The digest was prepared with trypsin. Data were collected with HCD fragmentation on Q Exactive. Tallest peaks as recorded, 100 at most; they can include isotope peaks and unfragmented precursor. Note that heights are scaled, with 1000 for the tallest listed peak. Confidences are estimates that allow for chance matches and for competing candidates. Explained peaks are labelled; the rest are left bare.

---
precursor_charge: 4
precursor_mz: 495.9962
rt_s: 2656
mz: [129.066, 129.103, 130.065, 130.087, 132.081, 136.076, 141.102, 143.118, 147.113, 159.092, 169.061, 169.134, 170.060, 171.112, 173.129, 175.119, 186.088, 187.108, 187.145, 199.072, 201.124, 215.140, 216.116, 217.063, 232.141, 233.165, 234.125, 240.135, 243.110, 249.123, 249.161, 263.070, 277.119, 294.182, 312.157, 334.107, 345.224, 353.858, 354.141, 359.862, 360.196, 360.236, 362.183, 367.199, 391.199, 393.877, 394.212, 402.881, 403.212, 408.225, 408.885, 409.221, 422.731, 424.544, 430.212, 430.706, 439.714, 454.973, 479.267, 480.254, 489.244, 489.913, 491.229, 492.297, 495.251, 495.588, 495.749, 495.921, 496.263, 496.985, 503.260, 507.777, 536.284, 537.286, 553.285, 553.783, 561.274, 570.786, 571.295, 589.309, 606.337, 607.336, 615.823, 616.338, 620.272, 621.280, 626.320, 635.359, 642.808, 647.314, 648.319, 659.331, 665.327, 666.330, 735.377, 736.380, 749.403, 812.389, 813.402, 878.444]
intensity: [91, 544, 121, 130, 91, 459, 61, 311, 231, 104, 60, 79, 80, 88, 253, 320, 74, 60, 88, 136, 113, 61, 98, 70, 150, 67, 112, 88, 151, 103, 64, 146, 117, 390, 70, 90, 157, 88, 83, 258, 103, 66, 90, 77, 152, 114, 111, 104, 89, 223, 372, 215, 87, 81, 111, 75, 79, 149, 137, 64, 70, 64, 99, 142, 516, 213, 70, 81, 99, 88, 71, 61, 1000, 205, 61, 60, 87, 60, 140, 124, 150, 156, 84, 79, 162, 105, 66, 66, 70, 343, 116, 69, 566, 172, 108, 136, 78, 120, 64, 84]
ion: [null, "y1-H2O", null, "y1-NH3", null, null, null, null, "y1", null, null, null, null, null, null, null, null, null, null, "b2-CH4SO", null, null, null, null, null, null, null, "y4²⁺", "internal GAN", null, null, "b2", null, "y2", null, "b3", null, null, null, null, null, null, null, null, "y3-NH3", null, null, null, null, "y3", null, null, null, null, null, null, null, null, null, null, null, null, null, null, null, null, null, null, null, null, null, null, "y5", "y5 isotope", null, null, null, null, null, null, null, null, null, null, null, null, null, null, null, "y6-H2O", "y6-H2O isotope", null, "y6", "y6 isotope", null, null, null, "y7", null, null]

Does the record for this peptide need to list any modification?
Yes - oxidation on M1.

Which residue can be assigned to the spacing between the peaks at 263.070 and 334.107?
The spacing of 71.037 matches alanine (A), whose residue mass is 71.037.

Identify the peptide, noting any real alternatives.
M(+15.99)DAQEHKISLFEGANFK
Estimated confidence: 0.99
Competing matches: none in contention

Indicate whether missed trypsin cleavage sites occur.
1 in total, after K7.